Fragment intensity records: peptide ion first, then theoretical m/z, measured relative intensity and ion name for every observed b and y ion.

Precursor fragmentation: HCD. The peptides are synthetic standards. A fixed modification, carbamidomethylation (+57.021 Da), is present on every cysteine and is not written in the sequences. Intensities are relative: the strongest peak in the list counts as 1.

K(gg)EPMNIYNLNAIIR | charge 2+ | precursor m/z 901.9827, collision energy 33
175.119:0.070 <y1>
288.203:0.040 <y2>
372.188:0.210 <b2>
401.287:0.030 <y3>
472.324:0.040 <y4>
586.367:0.090 <y5>
600.281:0.030 <b4>
699.451:0.080 <y6>
714.324:0.030 <b5>
716.392:0.130 <y12^2>
813.494:0.200 <y7>
827.408:0.040 <b6>
976.557:0.570 <y8>
1089.641:0.190 <y9>
1203.684:0.290 <y10>
1334.725:0.090 <y11>
1431.778:1.000 <y12>
1560.820:0.030 <y13>

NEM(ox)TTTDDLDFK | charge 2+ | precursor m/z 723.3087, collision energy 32
147.113:0.280 <y1>
244.093:0.540 <b2>
294.181:1.000 <y2>
391.128:0.350 <b3>
409.208:0.400 <y3>
492.176:0.060 <b4>
522.292:0.320 <y4>
601.766:0.030 <y10^2>
637.319:0.300 <y5>
752.346:0.340 <y6>
853.394:0.760 <y7>
954.441:0.770 <y8>
1055.489:0.770 <y9>
1202.525:0.230 <y10>

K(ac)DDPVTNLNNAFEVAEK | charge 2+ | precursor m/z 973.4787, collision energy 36
147.113:0.200 <y1>
276.155:0.160 <y2>
286.140:0.460 <b2>
347.193:0.440 <y3>
401.167:1.000 <b3>
446.261:0.310 <y4>
498.219:0.100 <b4>
575.304:0.230 <y5>
597.288:0.090 <b5>
612.796:0.020 <b11^2>
698.336:0.030 <b6>
722.372:0.290 <y6>
793.409:0.180 <y7>
907.452:0.170 <y8>
1021.495:0.230 <y9>
1134.579:0.140 <y10>
1248.622:0.140 <y11>
1349.670:0.250 <y12>
1448.738:0.020 <y13>
1545.791:0.070 <y14>

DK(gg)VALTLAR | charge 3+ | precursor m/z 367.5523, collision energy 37
175.119:0.890 <y1>
246.156:0.590 <y2>
358.172:0.280 <b2>
359.240:0.540 <y3>
457.241:0.260 <b3>
460.288:1.000 <y4>
528.278:0.070 <b4>
573.372:0.350 <y5>
644.409:0.160 <y6>

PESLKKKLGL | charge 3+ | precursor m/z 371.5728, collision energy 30
132.102:0.520 <y1>
189.123:0.370 <y2>
227.103:0.590 <b2>
279.702:0.070 <y5^2>
302.207:0.070 <y3>
314.135:0.710 <b3>
342.208:0.030 <b6^2>
343.750:0.170 <y6^2>
400.292:0.170 <y7^2>
406.255:0.120 <b7^2>
427.219:0.070 <b4>
430.302:0.480 <y4>
443.808:0.600 <y8^2>
462.797:0.100 <b8^2>
491.308:0.160 <b9^2>
508.329:1.000 <y9^2>
555.314:0.070 <b5>
558.397:0.740 <y5>
683.409:0.030 <b6>
686.492:0.260 <y6>
799.576:0.040 <y7>

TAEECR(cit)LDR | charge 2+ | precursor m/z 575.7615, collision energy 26
173.092:1.000 <b2>
175.119:0.170 <y1>
290.146:0.350 <y2>
302.135:0.280 <b3>
360.677:0.060 <y5^2>
403.230:0.370 <y3>
425.198:0.040 <y6^2>
431.177:0.120 <b4>
489.719:0.220 <y7^2>
525.238:0.150 <y8^2>
560.315:0.190 <y4>
591.208:0.040 <b5>
720.346:0.430 <y5>
748.293:0.010 <b6>
849.388:0.600 <y6>
976.404:0.010 <b8>
978.431:0.750 <y7>
1049.468:0.050 <y8>

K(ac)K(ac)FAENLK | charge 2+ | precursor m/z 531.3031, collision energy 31
147.113:0.170 <y1>
260.197:0.080 <y2>
341.218:0.350 <b2>
374.240:0.110 <y3>
446.250:0.040 <y7^2>
488.287:0.140 <b3>
503.282:0.090 <y4>
559.324:0.070 <b4>
574.320:0.250 <y5>
688.366:0.070 <b5>
721.388:1.000 <y6>
802.409:0.090 <b6>
891.493:0.270 <y7>
915.493:0.040 <b7>

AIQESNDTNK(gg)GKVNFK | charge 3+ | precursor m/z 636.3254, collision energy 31
147.113:0.160 <y1>
185.128:0.440 <b2>
294.181:0.190 <y2>
313.187:0.220 <b3>
408.224:0.260 <y3>
442.230:0.060 <b4>
467.777:0.050 <y7^2>
507.293:0.180 <y4>
524.799:0.110 <y8^2>
575.322:0.340 <y9^2>
632.836:0.220 <y10^2>
635.388:0.040 <y5>
689.857:0.310 <y11^2>
692.409:0.270 <y6>
733.373:0.870 <y12^2>
797.895:1.000 <y13^2>
861.924:0.800 <y14^2>
934.547:0.110 <y7>
1048.590:0.080 <y8>
1149.637:0.080 <y9>

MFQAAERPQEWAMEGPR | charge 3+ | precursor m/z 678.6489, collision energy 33
165.100:0.040 <y3^2>
175.119:0.030 <y1>
272.172:0.010 <y2>
279.116:0.130 <b2>
329.193:0.190 <y3>
407.175:0.100 <b3>
458.236:0.040 <y4>
478.212:0.020 <b4>
589.276:0.080 <y5>
600.777:0.020 <y10^2>
660.313:0.090 <y6>
678.828:0.210 <y11^2>
743.349:0.150 <y12^2>
778.867:0.460 <y13^2>
814.386:1.000 <y14^2>
834.393:0.010 <b7>
846.393:0.060 <y7>
878.415:0.860 <y15^2>
951.949:0.210 <y16^2>
975.435:0.020 <y8>
1200.547:0.080 <y10>

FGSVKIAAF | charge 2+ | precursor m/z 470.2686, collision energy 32
166.086:1.000 <y1>
205.097:0.330 <b2>
237.123:0.220 <y2>
292.129:0.130 <b3>
387.729:0.030 <b8^2>
391.198:0.040 <b4>
519.293:0.040 <b5>
549.340:0.230 <y5>
632.377:0.070 <b6>
648.408:0.050 <y6>
703.414:0.160 <b7>
735.440:0.120 <y7>
774.451:0.200 <b8>
792.461:0.200 <y8>

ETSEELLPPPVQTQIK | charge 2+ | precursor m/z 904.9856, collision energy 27
447.172:0.030 <b4>
504.298:0.020 <y9^2>
576.215:0.030 <b5>
689.299:0.120 <b6>
802.383:0.080 <b7>
813.483:0.020 <y7>
910.536:0.050 <y8>
1007.588:1.000 <y9>
1120.672:0.080 <y10>
1233.757:0.020 <y11>

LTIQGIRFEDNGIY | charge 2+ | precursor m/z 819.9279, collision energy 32
182.081:0.640 <y1>
215.139:0.780 <b2>
295.165:0.210 <y2>
328.223:0.050 <b3>
352.187:0.020 <y3>
456.282:0.110 <b4>
513.303:0.070 <b5>
529.803:0.010 <b9^2>
587.317:0.060 <b10^2>
644.338:0.080 <b11^2>
672.849:0.330 <b12^2>
782.488:0.150 <b7>
929.557:0.040 <b8>
1013.469:0.130 <y8>
1058.599:0.130 <b9>
1126.553:0.050 <y9>
1173.626:0.220 <b10>
1183.574:0.300 <y10>
1287.669:0.110 <b11>
1311.633:0.150 <y11>
1344.691:1.000 <b12>
1424.717:0.070 <y12>
1457.775:0.060 <b13>
1525.765:0.010 <y13>